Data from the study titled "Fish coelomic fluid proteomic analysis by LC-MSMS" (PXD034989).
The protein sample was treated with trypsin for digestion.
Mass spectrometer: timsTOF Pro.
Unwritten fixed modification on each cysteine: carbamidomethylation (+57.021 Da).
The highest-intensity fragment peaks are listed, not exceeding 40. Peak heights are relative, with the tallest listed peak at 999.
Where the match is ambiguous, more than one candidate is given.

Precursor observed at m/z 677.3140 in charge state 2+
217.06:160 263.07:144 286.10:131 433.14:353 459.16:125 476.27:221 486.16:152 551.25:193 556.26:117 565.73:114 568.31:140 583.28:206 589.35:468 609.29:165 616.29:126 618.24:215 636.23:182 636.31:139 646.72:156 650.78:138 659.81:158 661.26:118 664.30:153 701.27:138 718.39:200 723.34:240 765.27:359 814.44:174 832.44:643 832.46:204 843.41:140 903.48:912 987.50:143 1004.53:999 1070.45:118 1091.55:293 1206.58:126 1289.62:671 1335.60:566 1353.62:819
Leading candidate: M[Oxidation]DSTANEIETVK (prob. 99%)
PTMs: oxidation on M1; Precursor error: +0.4 ppm; Intensity explained: 57%; Cleavages seen: 8 of 11; Precursor neutral mass: 1352.613 Da; Order taken from the database: E9-K12
What each peak is: 1004.53 (y9), 903.48 (y8), 1353.62 (p), 832.44 (y7), 589.35 (y5), 765.27 (b7), 433.14 (b4-H2O), 1091.55 (y10), 476.27 (y4), 718.39 (y6), 636.23 (b6), 263.07 (b2), 987.50 (y9-NH3), 701.27 (b7-CH4SO), 286.10 (b3-CH4SO), 1206.58 (y11)